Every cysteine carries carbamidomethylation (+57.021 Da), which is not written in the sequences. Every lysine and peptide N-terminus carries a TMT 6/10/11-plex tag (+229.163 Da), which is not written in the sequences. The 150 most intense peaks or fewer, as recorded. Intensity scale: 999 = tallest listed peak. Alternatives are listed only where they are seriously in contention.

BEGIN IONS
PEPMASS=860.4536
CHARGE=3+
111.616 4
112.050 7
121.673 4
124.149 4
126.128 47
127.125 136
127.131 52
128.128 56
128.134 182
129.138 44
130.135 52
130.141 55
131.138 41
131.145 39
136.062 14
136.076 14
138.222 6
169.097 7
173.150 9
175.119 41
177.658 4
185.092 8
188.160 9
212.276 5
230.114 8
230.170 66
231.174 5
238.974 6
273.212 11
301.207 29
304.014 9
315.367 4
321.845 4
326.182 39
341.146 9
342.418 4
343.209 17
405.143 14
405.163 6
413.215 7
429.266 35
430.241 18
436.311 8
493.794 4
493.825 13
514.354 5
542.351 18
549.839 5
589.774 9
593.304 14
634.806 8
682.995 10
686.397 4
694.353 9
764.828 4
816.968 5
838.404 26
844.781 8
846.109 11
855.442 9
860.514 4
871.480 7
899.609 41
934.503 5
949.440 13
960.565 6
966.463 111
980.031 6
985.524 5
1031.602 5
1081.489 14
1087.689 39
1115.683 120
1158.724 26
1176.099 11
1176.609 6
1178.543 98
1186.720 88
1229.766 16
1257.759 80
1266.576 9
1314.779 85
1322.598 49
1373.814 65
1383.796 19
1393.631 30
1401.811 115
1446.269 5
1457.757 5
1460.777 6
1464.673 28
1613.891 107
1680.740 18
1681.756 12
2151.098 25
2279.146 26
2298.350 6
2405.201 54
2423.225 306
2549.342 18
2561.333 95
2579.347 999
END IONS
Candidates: {"AQLKSEAAGSPDQGSTYSPAR": "high, 99%"}
Modifications: only the fixed ones; Theoretical neutral mass: 2578.3393 Da; Mass error: -0.1 ppm; Bonds covered: 18 of 20; Protein match: Chloride channel CLIC-like protein 1 (CLCC1, Q96S66); Position in protein: 515-535; Protein's organism: Homo sapiens; Observed mass: 2578.339 Da
Fragment matches:
126.128,reporter ion
127.125,reporter ion
127.131,reporter ion
128.128,reporter ion
128.134,reporter ion
129.138,reporter ion
130.135,reporter ion
130.141,reporter ion
131.138,reporter ion
131.145,reporter ion
136.076,immonium Y
169.097,internal PA
175.119,y1
185.092,internal SP
230.170,cleaved tag
231.174,cleaved tag isotope
273.212,a1
301.207,b1
326.182,y3-17
341.146,internal PDQ
343.209,y3
413.215,y4-17
429.266,b2
430.241,y4
493.825,b5^2
514.354,a3
542.351,b3
589.774,y11^2
593.304,y5
694.353,y6
838.404,y8
871.480,b13^2
899.609,b4
934.503,b15-18^2
949.440,y9-17
966.463,y9
985.524,b16-17^2
1081.489,y10
1087.689,a6
1115.683,b6
1158.724,a7
1178.543,y11
1186.720,b7
1229.766,a8
1257.759,b8
1314.779,b9
1322.598,y13
1373.814,a10
1383.796,b10-18
1393.631,y14
1401.811,b10
1464.673,y15
1613.891,b12
1680.740,y17
1681.756,y17 isotope
2151.098,y19
2279.146,y20
2579.347,prec

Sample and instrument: Sample origin: Homo sapiens. Conditions of this sample: material: esophageal biopsy; multiplexed: Barrett's esophagus, paired adjacent normal and non-Barrett's control biopsies. The digesting enzyme was trypsin. Spectra were acquired on Q Exactive HF-X. Multiply charged fragments may be listed at their singly charged m/z, since the data were charge-deconvoluted.